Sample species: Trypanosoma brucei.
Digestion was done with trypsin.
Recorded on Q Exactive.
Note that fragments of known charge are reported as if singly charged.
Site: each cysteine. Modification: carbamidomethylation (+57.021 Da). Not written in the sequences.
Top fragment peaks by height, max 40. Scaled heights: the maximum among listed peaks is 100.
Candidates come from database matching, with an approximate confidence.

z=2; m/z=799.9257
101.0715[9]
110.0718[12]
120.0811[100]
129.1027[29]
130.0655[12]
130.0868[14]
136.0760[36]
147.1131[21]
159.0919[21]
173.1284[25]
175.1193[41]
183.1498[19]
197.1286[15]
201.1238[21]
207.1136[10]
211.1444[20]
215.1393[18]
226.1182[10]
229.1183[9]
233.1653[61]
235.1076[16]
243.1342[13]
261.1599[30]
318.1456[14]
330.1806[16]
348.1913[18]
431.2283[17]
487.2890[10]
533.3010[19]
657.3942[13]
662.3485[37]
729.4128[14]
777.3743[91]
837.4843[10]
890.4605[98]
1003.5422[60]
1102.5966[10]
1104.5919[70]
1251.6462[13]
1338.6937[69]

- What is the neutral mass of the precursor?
  1597.837 Da, from (m/z − 1.00728) × 2.

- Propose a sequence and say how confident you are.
  LFSFTLIDESASIR
Estimated probability: 0.99

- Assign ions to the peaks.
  {"immonium F": 120.0811, "internal SI-CO": 173.1284, "y1": 175.1193, "internal TL-H2O": 197.1286, "internal SI": 201.1238, "internal FS-CO": 207.1136, "internal TL": 215.1393, "internal ID": 229.1183, "a2": 233.1653, "internal FS": 235.1076, "b2": 261.1599, "b3-H2O": 330.1806, "b3": 348.1913, "y5": 533.3010, "y6": 662.3485, "y7": 777.3743, "y8": 890.4605, "y9": 1003.5422, "y10": 1104.5919, "y11": 1251.6462, "y12": 1338.6937}

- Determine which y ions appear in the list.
  y1, y5, y6, y7, y8, y9, y10, y11 and y12.

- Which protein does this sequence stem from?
  Replication protein A subunit (Tb11.01.0870, Q384B5), residues 47 to 60.

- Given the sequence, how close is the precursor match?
  Theoretical m/z = 799.9249, thus error = +1.0 ppm.